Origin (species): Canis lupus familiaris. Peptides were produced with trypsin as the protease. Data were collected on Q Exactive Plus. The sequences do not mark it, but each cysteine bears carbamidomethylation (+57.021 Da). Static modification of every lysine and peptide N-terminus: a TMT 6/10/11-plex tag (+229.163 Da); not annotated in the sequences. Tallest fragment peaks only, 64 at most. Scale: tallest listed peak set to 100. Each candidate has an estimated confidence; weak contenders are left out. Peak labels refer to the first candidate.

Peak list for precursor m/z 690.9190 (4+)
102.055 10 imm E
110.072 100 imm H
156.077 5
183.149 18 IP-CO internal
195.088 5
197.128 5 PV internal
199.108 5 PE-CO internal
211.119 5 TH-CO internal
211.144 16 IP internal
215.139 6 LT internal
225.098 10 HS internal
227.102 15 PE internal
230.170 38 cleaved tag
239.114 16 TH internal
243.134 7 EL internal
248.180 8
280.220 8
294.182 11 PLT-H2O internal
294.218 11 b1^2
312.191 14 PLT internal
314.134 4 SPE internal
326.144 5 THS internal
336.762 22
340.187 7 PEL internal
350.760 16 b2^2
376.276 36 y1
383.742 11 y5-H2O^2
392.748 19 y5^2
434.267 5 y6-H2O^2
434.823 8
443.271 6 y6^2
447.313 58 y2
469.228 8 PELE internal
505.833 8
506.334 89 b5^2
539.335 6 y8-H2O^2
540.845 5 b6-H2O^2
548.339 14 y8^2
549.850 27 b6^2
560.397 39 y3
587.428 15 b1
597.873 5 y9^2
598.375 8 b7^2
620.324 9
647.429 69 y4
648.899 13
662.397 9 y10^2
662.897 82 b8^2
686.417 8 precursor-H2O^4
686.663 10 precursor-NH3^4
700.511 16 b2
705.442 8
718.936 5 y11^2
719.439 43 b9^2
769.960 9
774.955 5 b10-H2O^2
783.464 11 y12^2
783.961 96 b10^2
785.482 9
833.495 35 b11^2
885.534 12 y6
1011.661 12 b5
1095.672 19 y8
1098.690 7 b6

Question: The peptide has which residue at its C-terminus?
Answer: The residue is lysine (K).

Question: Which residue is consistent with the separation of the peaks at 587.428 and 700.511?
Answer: Observed 113.083, residue mass 113.084, matched to leucine or isoleucine (L/I).

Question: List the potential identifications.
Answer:
  KIPVDSPELEVPLTHSIAK, probability 99%

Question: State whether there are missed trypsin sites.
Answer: 1 missed, following K1.

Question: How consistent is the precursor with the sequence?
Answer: The calculated m/z is 690.9174, so the error is +2.3 ppm.

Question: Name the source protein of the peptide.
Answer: Thiol proteinase inhibitor (A0A8C0SVC3), residues 270 to 288; it is shared, with other genes numbering 4.